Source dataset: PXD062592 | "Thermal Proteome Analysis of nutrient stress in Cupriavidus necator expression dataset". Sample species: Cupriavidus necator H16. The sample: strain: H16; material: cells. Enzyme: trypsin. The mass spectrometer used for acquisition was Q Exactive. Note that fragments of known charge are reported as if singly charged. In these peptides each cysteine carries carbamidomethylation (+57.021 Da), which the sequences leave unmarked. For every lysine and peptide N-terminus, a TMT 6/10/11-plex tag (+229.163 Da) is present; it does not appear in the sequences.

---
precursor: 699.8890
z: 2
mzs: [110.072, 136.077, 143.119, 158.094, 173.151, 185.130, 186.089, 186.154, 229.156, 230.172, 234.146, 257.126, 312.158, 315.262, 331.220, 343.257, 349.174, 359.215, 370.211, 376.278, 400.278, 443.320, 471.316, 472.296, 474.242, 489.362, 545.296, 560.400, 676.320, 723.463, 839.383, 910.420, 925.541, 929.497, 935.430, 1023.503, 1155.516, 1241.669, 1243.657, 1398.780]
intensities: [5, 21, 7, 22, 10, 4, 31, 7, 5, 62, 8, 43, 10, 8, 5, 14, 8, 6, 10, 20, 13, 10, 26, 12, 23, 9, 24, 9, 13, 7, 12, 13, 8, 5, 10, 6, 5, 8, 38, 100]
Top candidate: EDAMYALK
How sure: near certain, 99%
Chemical formula: C57[13C]8H105N11[15N]2O18S
Mass error: +0.3 ppm
Bond coverage: 6 of 7
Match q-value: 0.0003
Protein match: Periplasmic chaperone PpiD (H16_A1499, Q0KBJ0)
Residues: 345-352
Taxon: Cupriavidus necator
Measured neutral mass: 1397.763 Da
Peptide ends: one end was not made by the enzyme
Peak identities:
ion	m/z
parent	1398.780
tag ion	230.172
b2	474.242
Y immonium	136.077
y1	376.278
b6	910.420
b4	676.320
b5	839.383
y3	560.400
y2	489.362
y6	925.541
y4	723.463
b1	359.215
b7	1023.503
a1	331.220